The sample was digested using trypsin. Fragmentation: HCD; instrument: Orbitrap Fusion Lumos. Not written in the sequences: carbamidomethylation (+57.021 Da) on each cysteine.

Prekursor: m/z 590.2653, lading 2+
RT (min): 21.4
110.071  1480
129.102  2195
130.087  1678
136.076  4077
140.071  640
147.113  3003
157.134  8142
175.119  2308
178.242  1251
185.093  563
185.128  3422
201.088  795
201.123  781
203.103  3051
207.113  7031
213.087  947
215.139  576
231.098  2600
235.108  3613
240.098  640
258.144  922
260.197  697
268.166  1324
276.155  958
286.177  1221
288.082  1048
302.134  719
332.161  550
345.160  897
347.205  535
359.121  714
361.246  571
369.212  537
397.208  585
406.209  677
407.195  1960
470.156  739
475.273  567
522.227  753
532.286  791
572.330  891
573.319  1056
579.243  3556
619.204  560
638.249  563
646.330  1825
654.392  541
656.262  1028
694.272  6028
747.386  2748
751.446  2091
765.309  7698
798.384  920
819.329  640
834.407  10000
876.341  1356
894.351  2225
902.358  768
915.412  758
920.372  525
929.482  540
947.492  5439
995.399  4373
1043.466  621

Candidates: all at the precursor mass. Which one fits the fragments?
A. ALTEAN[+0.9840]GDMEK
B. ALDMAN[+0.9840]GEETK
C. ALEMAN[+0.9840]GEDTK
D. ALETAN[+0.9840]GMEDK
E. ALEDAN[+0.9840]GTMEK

Candidate A: ALTEAN[+0.9840]GDMEK. Matching the b and y ions to the spectrum gives 11 for A, 3 for B, 3 for C, 7 for D and 5 for E.

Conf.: high, 99%
Peak identities:
* 147.113 = y1 +K
* 276.155 = y2 +E
* 407.195 = y3 +M
* 522.227 = y4 +D
* 579.243 = y5 +G
* 694.272 = y6 +N[+0.9840]
* 765.309 = y7 +A
* 894.351 = y8 +E
* 995.399 = y9 +T
* 185.128 = b2 +AL
* 286.177 = b3 +T
* 129.102 = y1-H2O
* 130.087 = y1-NH3
* 258.144 = y2-H2O
* 876.341 = y8-H2O
* 268.166 = b3-H2O
* 397.208 = b4-H2O
* 157.134 = a2
* 201.088 = internal EA
* 203.103 = internal TE-CO
* 213.087 = internal TE-H2O
* 215.139 = internal LT
* 231.098 = internal TE
* 288.082 = internal N[+0.9840]GD
* 302.134 = internal TEA
* 359.121 = internal AN[+0.9840]GD